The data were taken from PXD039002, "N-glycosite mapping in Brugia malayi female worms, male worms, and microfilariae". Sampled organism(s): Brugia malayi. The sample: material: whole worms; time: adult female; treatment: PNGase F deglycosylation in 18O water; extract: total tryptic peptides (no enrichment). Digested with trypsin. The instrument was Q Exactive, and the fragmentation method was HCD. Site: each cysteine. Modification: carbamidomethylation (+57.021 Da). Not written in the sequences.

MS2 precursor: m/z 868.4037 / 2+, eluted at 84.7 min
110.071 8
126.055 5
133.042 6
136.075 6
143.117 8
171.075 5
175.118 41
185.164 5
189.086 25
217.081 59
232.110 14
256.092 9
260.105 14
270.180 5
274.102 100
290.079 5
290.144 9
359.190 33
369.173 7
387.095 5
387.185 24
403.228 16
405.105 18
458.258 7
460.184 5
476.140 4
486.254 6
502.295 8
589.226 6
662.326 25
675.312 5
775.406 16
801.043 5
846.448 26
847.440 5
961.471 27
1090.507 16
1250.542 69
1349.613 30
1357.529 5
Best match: SEGLVCEDAICVLDR
How sure: 0.99
Other possibilities: -
Formula: C70H118N20O27S2; Theoretical neutral mass: 1734.7917 Da; Precursor mass error: +0.7 ppm; Share of listed intensity explained: 92%; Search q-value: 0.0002; Protein: Uridine 5'-monophosphate synthase (bma-umps-1, A0A0J9Y162); Location: 143-157; Organism: Brugia malayi; Neutral mass: 1734.793 Da
Peaks accounted for: {"133.042": "imm. C(cam)", "175.118": "y1", "189.086": "a2", "217.081": "b2", "232.110": "internal VC-CO", "256.092": "b3-H2O", "260.105": "internal VC", "270.180": "internal GLV", "274.102": "b3", "290.079": "internal CE", "290.144": "y2", "359.190": "a4", "369.173": "b4-H2O", "387.095": "internal CED-H2O", "387.185": "b4", "403.228": "y3", "405.105": "internal CED", "458.258": "a5", "460.184": "internal DAIC", "476.140": "internal CEDA", "486.254": "b5", "502.295": "y4", "662.326": "y5", "675.312": "y11²⁺", "775.406": "y6", "846.448": "y7", "961.471": "y8", "1090.507": "y9", "1250.542": "y10", "1349.613": "y11"}